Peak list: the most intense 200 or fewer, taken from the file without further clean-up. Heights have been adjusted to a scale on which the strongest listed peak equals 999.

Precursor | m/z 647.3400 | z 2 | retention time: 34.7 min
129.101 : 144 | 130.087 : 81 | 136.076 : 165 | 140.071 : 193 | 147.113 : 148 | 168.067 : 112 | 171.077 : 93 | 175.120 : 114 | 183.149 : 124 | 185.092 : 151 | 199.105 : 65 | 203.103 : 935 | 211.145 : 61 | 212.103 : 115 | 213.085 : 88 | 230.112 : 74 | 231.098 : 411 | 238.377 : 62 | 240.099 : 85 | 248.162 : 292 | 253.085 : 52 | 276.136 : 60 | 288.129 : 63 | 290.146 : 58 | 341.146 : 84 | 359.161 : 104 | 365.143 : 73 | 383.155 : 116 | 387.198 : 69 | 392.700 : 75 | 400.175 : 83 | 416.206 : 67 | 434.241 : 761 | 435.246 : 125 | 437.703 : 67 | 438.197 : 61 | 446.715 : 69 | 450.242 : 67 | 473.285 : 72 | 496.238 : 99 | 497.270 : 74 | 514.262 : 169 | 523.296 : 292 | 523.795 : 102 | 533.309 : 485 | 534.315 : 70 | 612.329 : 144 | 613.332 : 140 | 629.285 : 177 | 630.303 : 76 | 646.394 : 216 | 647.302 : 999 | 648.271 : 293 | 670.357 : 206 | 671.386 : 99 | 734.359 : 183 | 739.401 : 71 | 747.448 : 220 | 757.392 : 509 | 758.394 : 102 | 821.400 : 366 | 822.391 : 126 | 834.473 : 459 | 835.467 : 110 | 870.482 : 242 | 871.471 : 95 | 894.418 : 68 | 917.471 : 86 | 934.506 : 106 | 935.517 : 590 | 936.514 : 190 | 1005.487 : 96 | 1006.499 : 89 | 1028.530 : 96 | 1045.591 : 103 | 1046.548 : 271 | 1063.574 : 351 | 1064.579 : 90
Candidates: {"TEQTSTIVWTK": "confident, 99%"}
Modifications: none
Chemical formula: C57H92N14O20
Error: +3.3 ppm
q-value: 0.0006
Peak labels: [(129.101, "y1-H2O"), (130.087, "y1-NH3"), (147.113, "y1"), (203.103, "a2"), (212.103, "internal QT-H2O"), (213.085, "b2-H2O"), (230.112, "internal QT"), (231.098, "b2"), (248.162, "y2"), (341.146, "b3-H2O"), (359.161, "b3"), (434.241, "y3"), (435.246, "y3 isotope"), (523.296, "y9-H2O^2"), (523.795, "y9-H2O^2 isotope"), (533.309, "y4"), (534.315, "y4 isotope"), (747.448, "y6"), (834.473, "y7"), (935.517, "y8"), (936.514, "y8 isotope"), (1045.591, "y9-H2O"), (1046.548, "y9-NH3"), (1063.574, "y9"), (1064.579, "y9 isotope")]

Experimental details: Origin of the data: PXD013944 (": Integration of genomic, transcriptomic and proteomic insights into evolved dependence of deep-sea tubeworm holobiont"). Experimental condition: organism: Paraescarpia echinospica with endosymbiont; material: trophosome; setting: deep-sea cold seep. Proteins were cut into peptides with trypsin. The instrument in this experiment was LTQ Orbitrap.